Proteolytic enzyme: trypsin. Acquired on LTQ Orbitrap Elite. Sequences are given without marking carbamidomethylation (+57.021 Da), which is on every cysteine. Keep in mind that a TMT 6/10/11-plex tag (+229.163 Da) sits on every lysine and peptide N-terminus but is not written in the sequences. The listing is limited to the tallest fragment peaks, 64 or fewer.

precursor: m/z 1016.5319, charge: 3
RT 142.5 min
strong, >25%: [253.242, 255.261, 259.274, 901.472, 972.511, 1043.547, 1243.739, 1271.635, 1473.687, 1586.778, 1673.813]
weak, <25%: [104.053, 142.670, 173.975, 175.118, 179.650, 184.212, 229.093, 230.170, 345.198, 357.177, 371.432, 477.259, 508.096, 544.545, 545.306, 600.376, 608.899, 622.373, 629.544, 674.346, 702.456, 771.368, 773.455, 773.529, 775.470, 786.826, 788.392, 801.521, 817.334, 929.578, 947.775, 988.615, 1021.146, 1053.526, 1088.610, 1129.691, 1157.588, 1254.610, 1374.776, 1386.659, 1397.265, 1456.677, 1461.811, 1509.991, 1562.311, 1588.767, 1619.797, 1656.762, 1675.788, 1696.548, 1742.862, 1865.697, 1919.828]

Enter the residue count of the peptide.
Peptide length = 23 residues.

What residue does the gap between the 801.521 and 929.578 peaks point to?
The spacing of 128.057 matches glutamine (Q), whose residue mass is 128.059.

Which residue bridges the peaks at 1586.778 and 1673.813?
They sit 87.035 apart, and that matches serine (S) (residue mass 87.032).

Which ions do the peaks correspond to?
1473.687: y13
1271.635: y11
972.511: y8
1673.813: y15
1043.547: y9
1586.778: y14
1243.739: b7
901.472: y7
788.392: y6
1386.659: y12
929.578: b4
175.118: y1
1456.677: y13-NH3
230.170: tag ion
1157.588: y10
1129.691: b6
1656.762: y15-NH3
545.306: y4
801.521: b3
345.198: b1
773.529: a3
1374.776: b8
674.346: y5
1254.610: y11-NH3
702.456: b2
1461.811: b9
771.368: y6-NH3
622.373: b7 2+
357.177: internal-LNE
229.093: internal-NN
104.053: Imm-M

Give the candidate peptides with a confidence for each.
DKVQSLNMSLSDNNAALNELQER
ID confidence: 0.99

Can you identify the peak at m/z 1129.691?
The ion b6 gives the peak at m/z 1129.691; it corresponds to the first 6 residues (DKVQSL), charge 1+.

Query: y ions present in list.
y1, y4, y5, y6, y7, y8, y9, y10, y11, y12, y13, y14 and y15.